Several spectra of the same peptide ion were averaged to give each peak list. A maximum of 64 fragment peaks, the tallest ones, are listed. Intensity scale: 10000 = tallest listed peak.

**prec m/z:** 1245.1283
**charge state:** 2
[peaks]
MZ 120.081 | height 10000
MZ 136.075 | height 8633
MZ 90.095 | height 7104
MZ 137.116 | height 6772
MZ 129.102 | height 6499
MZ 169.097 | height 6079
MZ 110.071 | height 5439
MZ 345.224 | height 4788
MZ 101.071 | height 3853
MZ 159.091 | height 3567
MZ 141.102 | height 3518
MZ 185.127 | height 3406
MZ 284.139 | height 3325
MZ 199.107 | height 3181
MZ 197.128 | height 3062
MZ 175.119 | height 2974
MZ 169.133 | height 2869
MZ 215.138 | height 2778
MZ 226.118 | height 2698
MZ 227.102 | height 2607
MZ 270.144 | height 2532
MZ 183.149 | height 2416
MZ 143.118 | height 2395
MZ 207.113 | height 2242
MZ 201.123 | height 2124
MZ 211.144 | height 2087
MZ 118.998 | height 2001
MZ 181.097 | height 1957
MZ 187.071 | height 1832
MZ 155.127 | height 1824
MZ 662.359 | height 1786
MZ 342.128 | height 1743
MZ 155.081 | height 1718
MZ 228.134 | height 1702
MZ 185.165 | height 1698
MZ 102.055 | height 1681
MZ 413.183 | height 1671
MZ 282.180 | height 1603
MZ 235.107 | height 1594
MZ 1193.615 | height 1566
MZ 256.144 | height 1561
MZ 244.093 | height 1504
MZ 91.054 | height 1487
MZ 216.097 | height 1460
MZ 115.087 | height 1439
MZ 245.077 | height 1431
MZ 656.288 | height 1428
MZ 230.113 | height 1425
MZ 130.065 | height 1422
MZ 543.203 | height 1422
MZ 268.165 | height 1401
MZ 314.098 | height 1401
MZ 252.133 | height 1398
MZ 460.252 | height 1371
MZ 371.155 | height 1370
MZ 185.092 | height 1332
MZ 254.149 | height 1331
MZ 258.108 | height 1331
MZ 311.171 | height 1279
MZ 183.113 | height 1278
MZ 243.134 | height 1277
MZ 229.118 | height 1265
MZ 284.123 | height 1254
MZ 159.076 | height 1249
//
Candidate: YAGCPWELGLVETQQALVAN[+0.9840]GLR
Probability: 0.60
Close rivals: n/a
Fragment annotation:
Q immonium: 101.071
E immonium: 102.055
Y immonium: 136.075
W immonium: 159.091
y1: 175.119
a2: 207.113
b2: 235.107
y3: 345.224
y4: 460.252

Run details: Organism: Escherichia coli. MS2 fragmentation method: HCD.